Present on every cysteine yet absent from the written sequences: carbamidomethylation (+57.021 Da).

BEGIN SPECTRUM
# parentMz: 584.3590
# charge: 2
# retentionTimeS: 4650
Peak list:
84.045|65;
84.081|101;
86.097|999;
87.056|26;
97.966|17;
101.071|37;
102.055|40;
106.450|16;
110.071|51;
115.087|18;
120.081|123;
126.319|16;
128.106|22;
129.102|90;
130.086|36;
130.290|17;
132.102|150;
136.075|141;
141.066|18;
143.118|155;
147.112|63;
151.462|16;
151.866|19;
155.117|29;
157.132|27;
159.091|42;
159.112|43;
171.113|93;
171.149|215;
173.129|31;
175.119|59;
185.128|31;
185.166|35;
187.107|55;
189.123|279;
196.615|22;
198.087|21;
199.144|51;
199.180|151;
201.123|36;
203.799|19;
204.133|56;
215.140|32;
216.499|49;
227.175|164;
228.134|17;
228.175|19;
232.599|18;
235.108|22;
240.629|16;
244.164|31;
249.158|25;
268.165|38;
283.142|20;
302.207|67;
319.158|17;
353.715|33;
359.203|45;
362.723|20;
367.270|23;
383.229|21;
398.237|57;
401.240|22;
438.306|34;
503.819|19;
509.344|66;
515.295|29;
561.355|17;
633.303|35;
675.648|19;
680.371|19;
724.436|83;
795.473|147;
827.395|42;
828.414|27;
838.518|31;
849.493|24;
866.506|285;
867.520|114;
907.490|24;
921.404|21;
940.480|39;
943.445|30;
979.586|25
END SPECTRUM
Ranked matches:
- [Delta:H(2)C(2)]-KLVAASQAALGL	0.70
Peak annotations: [(132.102, "y1"), (189.123, "y2"), (302.207, "y3"), (155.117, "b1"), (367.270, "b3"), (438.306, "b4"), (509.344, "b5"), (724.436, "b7"), (362.723, "b7(2+)"), (795.473, "b8"), (398.237, "b8(2+)"), (866.506, "b9"), (979.586, "b10"), (171.113, "y2-H2O"), (353.715, "b7-H2O(2+)"), (838.518, "a9"), (157.132, "internal AL-CO"), (185.128, "internal AL"), (84.045, "immonium Q-NH3"), (84.081, "immonium K-NH3"), (86.097, "immonium L/I"), (101.071, "immonium Q")]

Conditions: Biological source: Homo sapiens. Enzyme used for proteolysis: trypsin. Instrument used: Q Exactive HF.